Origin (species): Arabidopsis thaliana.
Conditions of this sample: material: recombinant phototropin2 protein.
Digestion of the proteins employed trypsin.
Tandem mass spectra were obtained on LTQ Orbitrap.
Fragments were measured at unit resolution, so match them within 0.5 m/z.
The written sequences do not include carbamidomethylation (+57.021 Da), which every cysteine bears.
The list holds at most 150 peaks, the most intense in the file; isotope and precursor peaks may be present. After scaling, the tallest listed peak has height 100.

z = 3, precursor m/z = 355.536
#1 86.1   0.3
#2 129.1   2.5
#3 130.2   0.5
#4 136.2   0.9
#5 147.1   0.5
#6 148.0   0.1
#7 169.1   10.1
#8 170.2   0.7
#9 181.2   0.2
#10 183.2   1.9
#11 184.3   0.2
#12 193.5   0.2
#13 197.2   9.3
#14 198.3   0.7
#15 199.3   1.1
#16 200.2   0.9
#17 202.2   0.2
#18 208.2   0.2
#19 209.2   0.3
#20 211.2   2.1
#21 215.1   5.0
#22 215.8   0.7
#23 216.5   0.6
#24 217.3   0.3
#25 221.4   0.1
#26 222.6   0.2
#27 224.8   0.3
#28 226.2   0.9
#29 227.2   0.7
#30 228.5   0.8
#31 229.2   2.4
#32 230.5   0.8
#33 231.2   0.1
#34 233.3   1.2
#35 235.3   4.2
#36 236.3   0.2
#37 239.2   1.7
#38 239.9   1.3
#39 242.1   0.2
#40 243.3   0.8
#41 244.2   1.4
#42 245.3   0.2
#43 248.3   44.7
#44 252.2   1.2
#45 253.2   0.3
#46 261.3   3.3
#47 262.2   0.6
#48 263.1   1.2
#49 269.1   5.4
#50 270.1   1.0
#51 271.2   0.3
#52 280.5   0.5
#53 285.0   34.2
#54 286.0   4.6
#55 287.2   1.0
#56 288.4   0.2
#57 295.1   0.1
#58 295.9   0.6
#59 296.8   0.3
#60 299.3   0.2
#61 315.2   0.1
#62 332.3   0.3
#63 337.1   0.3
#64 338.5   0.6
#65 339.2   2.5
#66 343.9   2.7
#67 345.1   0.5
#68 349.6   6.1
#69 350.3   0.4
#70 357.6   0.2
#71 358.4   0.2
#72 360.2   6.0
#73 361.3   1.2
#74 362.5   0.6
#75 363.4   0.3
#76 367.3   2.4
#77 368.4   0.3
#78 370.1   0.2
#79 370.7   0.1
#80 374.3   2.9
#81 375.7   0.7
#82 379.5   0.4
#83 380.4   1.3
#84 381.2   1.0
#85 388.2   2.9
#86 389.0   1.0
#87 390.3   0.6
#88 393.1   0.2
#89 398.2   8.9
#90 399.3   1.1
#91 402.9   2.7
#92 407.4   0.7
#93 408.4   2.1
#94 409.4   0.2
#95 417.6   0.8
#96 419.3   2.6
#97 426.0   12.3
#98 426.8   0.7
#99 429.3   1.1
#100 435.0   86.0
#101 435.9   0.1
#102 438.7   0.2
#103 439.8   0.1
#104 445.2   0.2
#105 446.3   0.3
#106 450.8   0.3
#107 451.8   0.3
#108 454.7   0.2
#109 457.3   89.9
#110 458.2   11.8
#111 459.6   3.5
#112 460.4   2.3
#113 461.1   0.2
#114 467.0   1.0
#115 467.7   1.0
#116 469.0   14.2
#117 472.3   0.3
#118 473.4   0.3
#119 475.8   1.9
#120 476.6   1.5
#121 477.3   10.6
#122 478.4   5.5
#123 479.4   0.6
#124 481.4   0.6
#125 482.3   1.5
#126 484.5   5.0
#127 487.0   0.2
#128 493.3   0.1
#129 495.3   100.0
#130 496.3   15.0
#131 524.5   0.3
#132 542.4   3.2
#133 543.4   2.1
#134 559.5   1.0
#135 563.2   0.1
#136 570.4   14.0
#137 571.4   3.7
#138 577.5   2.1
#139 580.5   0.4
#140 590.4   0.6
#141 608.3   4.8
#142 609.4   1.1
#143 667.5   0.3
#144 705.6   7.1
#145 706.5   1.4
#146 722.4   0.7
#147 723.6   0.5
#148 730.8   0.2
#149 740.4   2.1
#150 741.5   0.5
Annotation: y2 (261.3), y3 (398.2), y4 (495.3), y4++ (248.3), y5 (608.3), y6 (705.6), y7++ (435.0), y8++ (484.5), b2 (197.2), b3 (360.2), b4 (457.3), b4++ (229.2), b5 (570.4), b7++ (402.9), y1-H2O (129.1), a2 (169.1), b3 M+1 (361.3), y3 M+1 (399.3), b4 M+1 (458.2), y4 M+1 (496.3), b5 M+1 (571.4), y5 M+1 (609.4), y6 M+1 (706.5)
Best candidate: PVYPLPHNK
ID confidence: 0.99
PTMs: none
Chemical formula: C51H77N13O12
Theoretical neutral mass: 1063.5815 Da
Explained intensity: 69%
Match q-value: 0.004
Observed mass: 1063.586 Da
Residues the ladder does not order: N8-K9